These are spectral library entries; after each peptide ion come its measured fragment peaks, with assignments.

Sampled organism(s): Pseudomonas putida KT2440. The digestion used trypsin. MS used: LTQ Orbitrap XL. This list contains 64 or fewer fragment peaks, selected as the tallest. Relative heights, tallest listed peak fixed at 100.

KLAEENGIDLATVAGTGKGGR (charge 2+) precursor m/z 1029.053
(210.025,32)
(632.347,10) (y_7)
(684.369,100)
(703.380,16) (y_8)
(855.454,9) (b_8)
(903.498,15) (y_10)
(908.474,5) (y_19^2+)
(957.456,18)
(970.483,17) (b_9)
(974.545,5) (y_11)
(1020.040,27) (precursor-18^2+)
(1020.547,52) (precursor-17^2+)
(1021.528,5)
(1045.502,11)
(1087.626,26) (y_12)
(1202.643,27) (y_13)
(1255.636,16) (b_12)
(1291.586,14)
(1372.761,5) (y_15)
(1486.775,9) (y_16)
Chance of being right: 98%